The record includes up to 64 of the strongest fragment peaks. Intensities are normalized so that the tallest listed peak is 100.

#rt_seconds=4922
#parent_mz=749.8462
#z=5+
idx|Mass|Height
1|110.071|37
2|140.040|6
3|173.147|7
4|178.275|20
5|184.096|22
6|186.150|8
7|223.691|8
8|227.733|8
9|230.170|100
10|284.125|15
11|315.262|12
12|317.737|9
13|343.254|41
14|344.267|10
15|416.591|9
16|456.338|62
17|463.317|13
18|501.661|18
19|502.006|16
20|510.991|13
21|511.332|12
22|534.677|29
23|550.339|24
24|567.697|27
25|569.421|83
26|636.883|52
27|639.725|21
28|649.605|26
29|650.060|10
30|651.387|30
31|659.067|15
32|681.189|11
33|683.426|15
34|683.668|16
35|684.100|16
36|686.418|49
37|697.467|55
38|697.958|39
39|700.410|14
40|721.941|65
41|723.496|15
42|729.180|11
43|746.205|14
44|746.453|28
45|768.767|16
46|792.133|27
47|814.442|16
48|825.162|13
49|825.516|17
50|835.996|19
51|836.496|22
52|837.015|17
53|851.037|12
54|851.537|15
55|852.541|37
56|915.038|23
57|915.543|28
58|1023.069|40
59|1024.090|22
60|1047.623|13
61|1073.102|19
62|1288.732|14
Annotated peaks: 550.339 = y(3), 651.387 = y(4), 814.442 = y(5), 636.883 = y(7)(2+), 686.418 = y(8)(2+), 721.941 = y(9)(2+), 835.996 = y(10)(2+), 915.038 = y(12)(2+), 1023.069 = y(14)(2+), 343.254 = b(1), 456.338 = b(2), 569.421 = b(3), 723.496 = b(5), 852.541 = b(6), 697.467 = b(9)(2+), 510.991 = b(10)(3+), 534.677 = b(11)(3+), 851.037 = b(12)(2+), 567.697 = b(12)(3+), 639.725 = b(14)(3+), 792.133 = b(18)(3+), 825.162 = b(19)(3+), 315.262 = a(1), 746.453 = parent-17(5+), 284.125 = internal PGE, 110.071 = immonium H, 230.170 = whole tag, 836.496 = y(10)(2+)+i, 851.537 = b(12)(2+)+i, 915.543 = y(12)(2+)+i
Top hit: (+229.16)-LLLPGELAK(+229.16)HAVSEGTK(+100.02)AVTK(+229.16)YTSSK(+229.16) (0.80)
Precursor neutral mass: 3744.195 Da

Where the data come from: The study's record names Homo sapiens and Rattus norvegicus. The proteins were cleaved with Arg-C. Instrument: Orbitrap Fusion Lumos (fragmentation by HCD).